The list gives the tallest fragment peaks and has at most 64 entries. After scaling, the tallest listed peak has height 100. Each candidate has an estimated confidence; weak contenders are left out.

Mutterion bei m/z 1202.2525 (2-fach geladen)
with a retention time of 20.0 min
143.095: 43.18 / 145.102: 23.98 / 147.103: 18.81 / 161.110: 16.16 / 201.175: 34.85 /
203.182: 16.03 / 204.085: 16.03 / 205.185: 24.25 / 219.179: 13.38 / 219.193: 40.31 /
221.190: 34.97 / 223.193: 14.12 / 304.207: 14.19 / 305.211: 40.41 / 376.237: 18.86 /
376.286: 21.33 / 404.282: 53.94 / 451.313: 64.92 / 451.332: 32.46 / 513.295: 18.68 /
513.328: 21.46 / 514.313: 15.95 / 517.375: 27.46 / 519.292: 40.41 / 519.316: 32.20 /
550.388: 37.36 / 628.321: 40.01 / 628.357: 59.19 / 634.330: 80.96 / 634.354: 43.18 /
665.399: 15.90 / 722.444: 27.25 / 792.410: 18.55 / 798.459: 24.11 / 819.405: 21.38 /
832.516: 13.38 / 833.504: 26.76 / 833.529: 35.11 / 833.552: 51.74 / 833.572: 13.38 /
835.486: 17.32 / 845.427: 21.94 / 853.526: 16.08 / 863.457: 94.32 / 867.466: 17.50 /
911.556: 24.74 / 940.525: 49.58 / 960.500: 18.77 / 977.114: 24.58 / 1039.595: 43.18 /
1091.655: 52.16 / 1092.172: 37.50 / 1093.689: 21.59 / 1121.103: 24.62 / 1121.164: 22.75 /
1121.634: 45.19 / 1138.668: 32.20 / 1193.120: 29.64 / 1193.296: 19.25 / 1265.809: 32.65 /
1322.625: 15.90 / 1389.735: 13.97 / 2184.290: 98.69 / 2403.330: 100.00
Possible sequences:
  [iTRAQ8plex]-AHDLGLQVK[iTRAQ8plex]PWVK[iTRAQ8plex] 0.90
Mods: an iTRAQ 8-plex tag on the N-terminus, an iTRAQ 8-plex tag on K9 and an iTRAQ 8-plex tag on K13 | Precursor error: +14.1 ppm | Share of listed intensity explained: 15% | Precursor neutral mass: 2402.490 Da | Stretches of unproven order: A1-G5, L6-Q7, P10-W11
Assignments: 451.313 [y1]; 550.388 [y2]; 833.529 [y4]; 1265.809 [y5]; 798.459 [b5]; 1039.595 [b7]; 1138.668 [b8]; 1121.634 [b8-NH3]

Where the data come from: This sample is of Arachis hypogaea origin. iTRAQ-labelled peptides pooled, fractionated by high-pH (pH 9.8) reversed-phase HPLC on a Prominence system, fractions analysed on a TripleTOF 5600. Sample conditions: run type: fraction series; material: shell; extract: high-pH reversed-phase peptide fraction; itraq channels: mixed treatment conditions. The proteins were cleaved with trypsin. The instrument was TripleTOF 5600.